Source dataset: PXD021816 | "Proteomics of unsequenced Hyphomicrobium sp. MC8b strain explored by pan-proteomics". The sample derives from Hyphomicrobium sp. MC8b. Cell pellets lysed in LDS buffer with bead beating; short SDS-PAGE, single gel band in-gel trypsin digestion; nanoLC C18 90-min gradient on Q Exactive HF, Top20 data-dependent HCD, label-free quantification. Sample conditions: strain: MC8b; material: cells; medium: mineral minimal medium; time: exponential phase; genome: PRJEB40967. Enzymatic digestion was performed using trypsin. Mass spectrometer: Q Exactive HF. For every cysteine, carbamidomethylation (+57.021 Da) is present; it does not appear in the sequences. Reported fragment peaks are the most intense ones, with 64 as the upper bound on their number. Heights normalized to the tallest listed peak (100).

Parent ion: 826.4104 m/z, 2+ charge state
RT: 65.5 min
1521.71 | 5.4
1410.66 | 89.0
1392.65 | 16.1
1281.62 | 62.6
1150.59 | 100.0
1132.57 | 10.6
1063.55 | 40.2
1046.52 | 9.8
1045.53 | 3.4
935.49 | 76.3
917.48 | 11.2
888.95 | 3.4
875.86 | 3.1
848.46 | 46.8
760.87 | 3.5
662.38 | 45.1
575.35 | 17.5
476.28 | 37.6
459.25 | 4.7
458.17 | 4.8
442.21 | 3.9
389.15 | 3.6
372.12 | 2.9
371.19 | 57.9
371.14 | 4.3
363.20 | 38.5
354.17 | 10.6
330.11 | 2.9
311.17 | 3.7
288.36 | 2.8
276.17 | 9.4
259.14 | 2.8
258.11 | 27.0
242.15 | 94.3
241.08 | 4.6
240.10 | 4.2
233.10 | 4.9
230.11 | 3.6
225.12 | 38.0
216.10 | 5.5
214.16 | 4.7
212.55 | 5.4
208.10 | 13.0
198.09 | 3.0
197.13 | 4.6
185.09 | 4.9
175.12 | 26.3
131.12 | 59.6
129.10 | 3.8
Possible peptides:
1. LQEMSQSW(ox)AVLSTR, very high, 99%
Modified residues: oxidation on W8 | Calculated monoisotopic mass: 1650.8036 Da | Matched intensity: 83% | Precursor neutral mass: 1650.806 Da | Stretches of unproven order: L1-Q2, W8-A9
Interpreted peaks:
175.12 → y1
198.09 → int(SQ-H2O)
214.16 → a2
216.10 → int(SQ)
225.12 → b2-NH3
230.11 → int(QE-CO)
240.10 → int(QE-H2O)
242.15 → b2
258.11 → int(QE)
259.14 → y2-NH3
276.17 → y2
354.17 → b3-NH3
363.20 → y3
371.14 → int(QEM-H2O)
371.19 → b3
389.15 → int(QEM)
459.25 → y4-NH3
476.28 → y4
575.35 → y5
760.87 → y13-H2O++
848.46 → y7
917.48 → y8-H2O
935.49 → y8
1045.53 → y9-H2O
1046.52 → y9-NH3
1063.55 → y9
1132.57 → y10-H2O
1150.59 → y10
1281.62 → y11
1392.65 → y12-H2O
1410.66 → y12
1521.71 → y13-NH3